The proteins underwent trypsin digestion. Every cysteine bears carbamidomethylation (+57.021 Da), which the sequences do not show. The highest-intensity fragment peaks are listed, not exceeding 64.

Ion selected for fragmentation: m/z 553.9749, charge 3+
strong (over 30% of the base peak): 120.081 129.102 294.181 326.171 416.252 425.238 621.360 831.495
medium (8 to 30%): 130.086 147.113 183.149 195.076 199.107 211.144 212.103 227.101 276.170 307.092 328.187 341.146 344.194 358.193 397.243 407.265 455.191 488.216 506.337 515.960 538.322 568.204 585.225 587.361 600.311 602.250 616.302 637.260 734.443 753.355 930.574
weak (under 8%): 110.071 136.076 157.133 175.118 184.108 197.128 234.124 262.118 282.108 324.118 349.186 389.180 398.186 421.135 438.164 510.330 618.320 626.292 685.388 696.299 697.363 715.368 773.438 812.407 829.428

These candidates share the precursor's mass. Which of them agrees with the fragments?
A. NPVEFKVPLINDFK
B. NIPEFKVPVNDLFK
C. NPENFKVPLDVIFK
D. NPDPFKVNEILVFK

C, i.e. NPENFKVPLDVIFK.

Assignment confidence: 0.99
Fragment matches: 831.50 y7+ | 129.10 y1-H2O+ | 416.25 y7++ | 425.24 int(VPLD) | 294.18 y2+ | 621.36 y5+ | 120.08 imm F | 326.17 int(PLD) | 147.11 y1+ | 183.15 int(PL-CO) | 734.44 y6+ | 506.34 y4+ | 538.32 int(PLDVI) | 407.27 y3+ | 341.15 b3+ | 585.23 b5-NH3+ | 930.57 y8+ | 276.17 y2-H2O+ | 195.08 b2-NH3+ | 130.09 y1-NH3+ | 328.19 int(LDV) | 602.25 b5+ | 227.10 int(PE) | 211.14 int(PL) | 488.22 int(PENF) | 515.96 y13+++ | 455.19 b4+ | 212.10 b2+ | 199.11 int(PE-CO) | 262.12 int(NF) | 685.39 int(PLDVIF) | 197.13 int(VP) | 234.12 int(NF-CO) | 184.11 a2+ | 773.44 y13++ | 618.32 b11-H2O++ | 324.12 b3-NH3+ | 438.16 b4-NH3+